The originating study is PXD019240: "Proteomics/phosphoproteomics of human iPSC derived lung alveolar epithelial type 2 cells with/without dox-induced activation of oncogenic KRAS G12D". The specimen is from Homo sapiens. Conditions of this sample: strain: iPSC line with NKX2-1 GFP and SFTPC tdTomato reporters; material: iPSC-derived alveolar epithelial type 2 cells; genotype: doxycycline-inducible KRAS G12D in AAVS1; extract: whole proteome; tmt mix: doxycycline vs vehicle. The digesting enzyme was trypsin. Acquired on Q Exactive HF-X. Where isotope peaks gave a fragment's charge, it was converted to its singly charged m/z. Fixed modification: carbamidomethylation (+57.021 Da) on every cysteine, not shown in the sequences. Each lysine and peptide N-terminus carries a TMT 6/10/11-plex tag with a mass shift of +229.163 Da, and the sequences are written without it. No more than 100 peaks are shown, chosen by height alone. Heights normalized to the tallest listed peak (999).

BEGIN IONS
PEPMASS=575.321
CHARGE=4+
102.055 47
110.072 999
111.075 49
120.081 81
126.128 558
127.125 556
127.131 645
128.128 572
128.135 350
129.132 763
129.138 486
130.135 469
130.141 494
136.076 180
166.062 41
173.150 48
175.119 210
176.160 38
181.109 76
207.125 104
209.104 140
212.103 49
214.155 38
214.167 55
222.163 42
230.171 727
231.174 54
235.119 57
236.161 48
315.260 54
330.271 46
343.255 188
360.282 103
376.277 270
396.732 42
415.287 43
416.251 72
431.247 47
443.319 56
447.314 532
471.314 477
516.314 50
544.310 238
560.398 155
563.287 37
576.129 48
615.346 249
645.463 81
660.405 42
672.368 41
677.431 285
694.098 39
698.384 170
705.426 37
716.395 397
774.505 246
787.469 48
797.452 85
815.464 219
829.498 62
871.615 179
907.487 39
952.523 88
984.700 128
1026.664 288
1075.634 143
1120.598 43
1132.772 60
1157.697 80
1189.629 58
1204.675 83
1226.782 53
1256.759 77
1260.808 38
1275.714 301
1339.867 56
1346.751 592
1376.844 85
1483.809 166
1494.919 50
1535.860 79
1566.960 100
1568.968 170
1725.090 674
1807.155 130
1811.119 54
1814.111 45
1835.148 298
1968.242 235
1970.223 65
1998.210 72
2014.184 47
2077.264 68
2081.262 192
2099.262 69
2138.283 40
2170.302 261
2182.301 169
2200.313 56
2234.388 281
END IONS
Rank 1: WQATVHAAESVDEKLR, probability 99%
Modifications: only the fixed ones; Molecular formula: C96[13C]8H166N26[15N]2O30; Calculated mass: 2297.2534 Da; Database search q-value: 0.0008; Measured neutral mass: 2297.255 Da; Residues the ladder does not order: S10-D12, K14-L15
Fragment matches: 175.119 y1, 645.463 y3, 774.505 y4, 1075.634 y7, 1204.675 y8, 1275.714 y9, 1346.751 y10, 1483.809 y11, 416.251 b1, 544.310 b2, 615.346 b3, 716.395 b4, 815.464 b5, 952.523 b6, 698.384 b4-H2O, 797.452 b5-H2O, 516.314 a2, 787.469 a5, 102.055 Imm-E, 110.072 Imm-H, 230.171 cleaved tag, 126.128 reporter, 127.125 reporter, 127.131 reporter, 128.128 reporter, 128.135 reporter, 129.132 reporter, 129.138 reporter, 130.135 reporter, 130.141 reporter, 111.075 Imm-H M+1, 231.174 cleaved tag M+1